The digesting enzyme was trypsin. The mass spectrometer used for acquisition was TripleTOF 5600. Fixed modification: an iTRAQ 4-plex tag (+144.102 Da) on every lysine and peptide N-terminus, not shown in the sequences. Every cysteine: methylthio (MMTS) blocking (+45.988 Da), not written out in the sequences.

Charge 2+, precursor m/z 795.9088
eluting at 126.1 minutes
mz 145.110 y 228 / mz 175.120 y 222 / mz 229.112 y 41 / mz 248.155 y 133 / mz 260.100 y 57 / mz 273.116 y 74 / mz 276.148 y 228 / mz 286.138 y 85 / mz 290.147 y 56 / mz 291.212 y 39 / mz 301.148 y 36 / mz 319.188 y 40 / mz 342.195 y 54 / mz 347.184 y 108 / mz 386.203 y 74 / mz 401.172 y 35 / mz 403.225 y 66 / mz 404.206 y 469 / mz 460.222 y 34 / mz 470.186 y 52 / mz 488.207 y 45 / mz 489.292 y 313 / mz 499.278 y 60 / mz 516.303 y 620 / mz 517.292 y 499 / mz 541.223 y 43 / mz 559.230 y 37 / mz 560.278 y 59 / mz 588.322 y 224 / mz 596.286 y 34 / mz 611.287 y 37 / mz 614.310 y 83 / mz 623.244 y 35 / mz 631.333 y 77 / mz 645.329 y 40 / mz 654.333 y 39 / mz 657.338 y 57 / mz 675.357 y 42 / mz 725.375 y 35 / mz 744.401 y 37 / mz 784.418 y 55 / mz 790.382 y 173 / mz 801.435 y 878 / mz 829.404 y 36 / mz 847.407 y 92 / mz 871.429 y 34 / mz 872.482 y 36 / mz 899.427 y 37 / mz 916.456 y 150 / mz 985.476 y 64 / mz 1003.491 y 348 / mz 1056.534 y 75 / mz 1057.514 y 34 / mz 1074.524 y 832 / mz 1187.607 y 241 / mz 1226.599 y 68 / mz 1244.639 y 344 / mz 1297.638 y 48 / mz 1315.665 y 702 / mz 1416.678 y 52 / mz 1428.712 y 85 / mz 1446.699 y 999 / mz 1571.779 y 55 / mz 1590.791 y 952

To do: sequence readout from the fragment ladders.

For precursor m/z 795.9088 and charge 2+: neutral mass 1589.803 Da.

y ions in order from the C-terminus, measured from water plus a proton (19.018):
y1 175.120: +156.102 = R
y2 290.147: +115.027 = D
y3 403.225: +113.078 = L/I
y4 516.303: +113.078 = L/I
y5 631.333: +115.030 = D
y7 801.435: +170.102 = a gap consistent with A + V, or G + L/I
y8 916.456: +115.021 = D
y9 1003.491: +87.035 = S
y10 1074.524: +71.033 = A
y11 1187.607: +113.083 = L/I
y12 1244.639: +57.032 = G
y13 1315.665: +71.026 = A
Taking the last y ion from MH+ leaves 275.15 = M with the terminal +144.10

We read the b series from the N-terminus, starting from a proton (1.007):
b1 276.148: +275.141 = M with the terminal +144.10
b2 347.184: +71.036 = A
b3 404.206: +57.022 = G
b4 517.292: +113.086 = L/I
b5 588.322: +71.030 = A
b6 675.357: +87.035 = S
b7 790.382: +115.025 = D
b8 847.407: +57.025 = G

Joining the ladders at b 847.407 and y 631.333: 113.08 = L/I

Answer: the peptide is MAGLASDGLDLLDR, with calculated mass 1589.820 Da. The steps do not tell L from I, so the letters chosen there are not shown by the ladders.

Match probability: 0.99
Ions assigned:
175.120 → y1
290.147 → y2
403.225 → y3
516.303 → y4
631.333 → y5
801.435 → y7
916.456 → y8
1003.491 → y9
1074.524 → y10
1187.607 → y11
1244.639 → y12
1315.665 → y13
276.148 → b1
347.184 → b2
404.206 → b3
517.292 → b4
588.322 → b5
675.357 → b6
790.382 → b7
847.407 → b8
1416.678 → b13
273.116 → y2-NH3
614.310 → y5-NH3
784.418 → y7-NH3
899.427 → y8-NH3
985.476 → y9-H2O
1056.534 → y10-H2O
1297.638 → y13-H2O
386.203 → b3-H2O
499.278 → b4-H2O
657.338 → b6-H2O
829.404 → b8-H2O
1057.514 → b10-H2O
248.155 → a1
319.188 → a2
489.292 → a4
286.138 → internal DGL